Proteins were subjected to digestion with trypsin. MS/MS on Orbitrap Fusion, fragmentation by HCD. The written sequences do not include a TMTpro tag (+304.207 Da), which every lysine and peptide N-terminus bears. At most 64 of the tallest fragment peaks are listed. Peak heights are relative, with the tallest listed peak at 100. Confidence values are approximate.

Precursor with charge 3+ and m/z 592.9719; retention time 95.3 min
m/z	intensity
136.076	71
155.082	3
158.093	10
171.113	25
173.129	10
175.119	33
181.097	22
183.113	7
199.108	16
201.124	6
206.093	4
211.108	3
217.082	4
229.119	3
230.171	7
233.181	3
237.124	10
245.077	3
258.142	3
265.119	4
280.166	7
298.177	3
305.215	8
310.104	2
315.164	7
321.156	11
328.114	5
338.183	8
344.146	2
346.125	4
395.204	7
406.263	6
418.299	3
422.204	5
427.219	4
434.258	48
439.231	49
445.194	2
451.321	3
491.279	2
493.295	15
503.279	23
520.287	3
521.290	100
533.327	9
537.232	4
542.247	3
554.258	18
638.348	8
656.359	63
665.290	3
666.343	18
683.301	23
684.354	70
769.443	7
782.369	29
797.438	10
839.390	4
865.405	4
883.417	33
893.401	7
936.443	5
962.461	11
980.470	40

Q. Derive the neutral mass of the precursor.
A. It comes to 1775.894 Da, via (m/z − 1.00728) × 3.

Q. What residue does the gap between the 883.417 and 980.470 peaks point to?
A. Between the peaks lies a gap of 97.053, matching proline (P), for which the residue mass is 97.053.

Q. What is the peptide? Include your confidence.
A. ESYIPTVEDTYR (99%)

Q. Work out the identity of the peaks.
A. b2 at 521.290, immonium Y at 136.076, b3 at 684.354, a3 at 656.359, y3 at 439.231, b1 at 434.258, y8 at 980.470, y1 at 175.119, y7 at 883.417, y6 at 782.369, int PT-CO at 171.113, y5 at 683.301, b2-H2O at 503.279, int PT-H2O at 181.097, y4 at 554.258, b3-H2O at 666.343, int PT at 199.108, a2 at 493.295, y2-NH3 at 321.156, y8-H2O at 962.461, b4 at 797.438, int TY-CO at 237.124, y1-NH3 at 158.093, int TV-CO at 173.129, tag ion at 305.215, y2 at 338.183, int PTV-H2O at 280.166, a4 at 769.443, int TV-H2O at 183.113, a1 at 406.263, int TV at 201.124, int EDT-H2O at 328.114, y3-NH3 at 422.204, int DT at 217.082, int PTVE at 427.219, int EDT at 346.125, int TY at 265.119, y4-NH3 at 537.232, y7-H2O at 865.405, int VE at 229.119, int PTVED at 542.247, int ED at 245.077, y5-H2O at 665.290, int VE-H2O at 211.108, int PTV at 298.177, int TVED at 445.194, int VED at 344.146

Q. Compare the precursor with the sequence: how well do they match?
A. Calculation gives m/z 592.9707, hence an error of +2.0 ppm.

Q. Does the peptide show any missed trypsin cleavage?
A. Zero.

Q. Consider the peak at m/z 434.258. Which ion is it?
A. m/z 434.258 is labelled b1, which refers to the first residue (E), charge 1+.

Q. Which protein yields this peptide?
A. DIRAS family GTPase 2 (Diras2, A0A8I5ZKR8), residues 34 to 45; it is shared, with other genes numbering 1.